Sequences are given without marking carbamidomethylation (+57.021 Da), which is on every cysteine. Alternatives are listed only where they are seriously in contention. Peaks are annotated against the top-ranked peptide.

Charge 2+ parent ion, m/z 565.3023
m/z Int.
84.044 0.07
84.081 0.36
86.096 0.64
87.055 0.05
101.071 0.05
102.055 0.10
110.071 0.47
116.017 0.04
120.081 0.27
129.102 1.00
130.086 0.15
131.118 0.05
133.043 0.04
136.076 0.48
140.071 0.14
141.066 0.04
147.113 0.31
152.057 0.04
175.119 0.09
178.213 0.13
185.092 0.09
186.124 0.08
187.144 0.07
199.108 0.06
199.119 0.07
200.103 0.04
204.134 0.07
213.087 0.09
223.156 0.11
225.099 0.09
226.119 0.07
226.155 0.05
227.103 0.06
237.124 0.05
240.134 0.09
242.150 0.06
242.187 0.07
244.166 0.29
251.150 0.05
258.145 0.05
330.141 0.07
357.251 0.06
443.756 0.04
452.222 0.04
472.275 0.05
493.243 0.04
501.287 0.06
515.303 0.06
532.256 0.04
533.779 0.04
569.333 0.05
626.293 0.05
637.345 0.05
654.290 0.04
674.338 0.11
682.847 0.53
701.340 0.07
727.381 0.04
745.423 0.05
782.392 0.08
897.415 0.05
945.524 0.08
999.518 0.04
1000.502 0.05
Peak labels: 147.113 is y1 +K, 244.166 is y2 +P, 357.251 is y3 +I, 472.275 is y4 +N[+0.9840], 674.338 is y6 +N[+0.9840]S, 129.102 is y1-H2O, 130.086 is y1-NH3, 226.155 is y2-H2O, 242.187 is a2, 84.081 is immonium K-NH3, 86.096 is immonium L/I
Sequence: [+42.0106]-VKVSN[+0.9840]SN[+0.9840]IPK (prob. 85%)

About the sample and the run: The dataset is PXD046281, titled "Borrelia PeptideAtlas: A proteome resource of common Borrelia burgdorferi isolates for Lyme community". Source species: Borreliella burgdorferi. Recorded for this sample: run type: fraction series; strain: B31-5A4; extract: total proteome, high pH reversed-phase fractionation; fraction: fraction 2.